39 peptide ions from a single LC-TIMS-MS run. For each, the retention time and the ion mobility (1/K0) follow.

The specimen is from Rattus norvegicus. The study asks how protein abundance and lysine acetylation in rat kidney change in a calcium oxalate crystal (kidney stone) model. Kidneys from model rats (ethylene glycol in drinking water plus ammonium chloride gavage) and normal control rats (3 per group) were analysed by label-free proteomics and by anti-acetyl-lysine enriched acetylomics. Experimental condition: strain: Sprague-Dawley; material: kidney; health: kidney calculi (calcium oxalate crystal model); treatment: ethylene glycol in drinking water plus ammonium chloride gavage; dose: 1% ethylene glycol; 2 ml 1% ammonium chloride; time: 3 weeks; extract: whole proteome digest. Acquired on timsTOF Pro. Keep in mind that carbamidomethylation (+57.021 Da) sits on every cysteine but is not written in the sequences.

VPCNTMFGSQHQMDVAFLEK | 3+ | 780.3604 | 62.3 min | 0.971
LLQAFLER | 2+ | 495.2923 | 53.7 min | 0.858
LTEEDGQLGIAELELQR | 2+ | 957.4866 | 66.2 min | 1.175
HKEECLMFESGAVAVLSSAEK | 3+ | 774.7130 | 62.5 min | 1.064
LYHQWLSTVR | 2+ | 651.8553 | 36.6 min | 0.994
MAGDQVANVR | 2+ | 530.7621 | 14.4 min | 0.870
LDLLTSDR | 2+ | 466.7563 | 38.7 min | 0.830
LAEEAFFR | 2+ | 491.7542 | 44.8 min | 0.825
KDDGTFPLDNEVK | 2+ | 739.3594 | 32.8 min | 1.028
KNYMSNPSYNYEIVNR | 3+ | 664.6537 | 35.6 min | 0.903
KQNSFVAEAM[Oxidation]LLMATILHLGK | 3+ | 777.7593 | 86.5 min | 1.041
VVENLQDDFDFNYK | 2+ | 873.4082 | 61.9 min | 1.100
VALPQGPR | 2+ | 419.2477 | 26.6 min | 0.780
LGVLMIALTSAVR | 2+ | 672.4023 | 80.0 min | 0.970
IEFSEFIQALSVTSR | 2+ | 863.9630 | 81.5 min | 1.094
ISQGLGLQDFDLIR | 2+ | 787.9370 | 78.4 min | 1.070
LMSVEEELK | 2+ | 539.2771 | 42.3 min | 0.891
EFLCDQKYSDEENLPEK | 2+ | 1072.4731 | 35.3 min | 1.237
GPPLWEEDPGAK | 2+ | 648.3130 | 38.8 min | 0.952
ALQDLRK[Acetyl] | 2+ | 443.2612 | 36.6 min | 0.824
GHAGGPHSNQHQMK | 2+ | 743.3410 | 4.1 min | 0.972
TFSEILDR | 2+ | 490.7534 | 40.4 min | 0.854
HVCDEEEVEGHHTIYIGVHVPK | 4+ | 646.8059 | 32.6 min | 0.938
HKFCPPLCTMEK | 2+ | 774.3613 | 24.1 min | 1.040
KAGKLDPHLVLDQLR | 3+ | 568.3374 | 45.1 min | 0.838
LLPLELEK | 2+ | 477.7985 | 54.7 min | 0.844
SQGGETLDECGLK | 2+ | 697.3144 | 20.6 min | 0.997
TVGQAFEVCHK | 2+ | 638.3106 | 18.7 min | 0.975
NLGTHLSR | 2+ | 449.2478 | 9.0 min | 0.842
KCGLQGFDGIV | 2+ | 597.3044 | 55.4 min | 0.936
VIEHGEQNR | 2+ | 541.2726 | 6.3 min | 0.908
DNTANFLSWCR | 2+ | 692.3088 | 61.3 min | 0.966
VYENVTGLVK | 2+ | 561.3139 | 37.8 min | 0.913
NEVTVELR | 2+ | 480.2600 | 26.0 min | 0.847
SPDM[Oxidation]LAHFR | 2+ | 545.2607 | 21.4 min | 0.904
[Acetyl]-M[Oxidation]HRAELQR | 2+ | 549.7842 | 20.1 min | 0.894
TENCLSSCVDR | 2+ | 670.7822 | 15.2 min | 0.965
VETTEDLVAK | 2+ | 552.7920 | 21.1 min | 0.892
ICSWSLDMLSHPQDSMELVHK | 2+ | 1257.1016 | 70.8 min | 1.351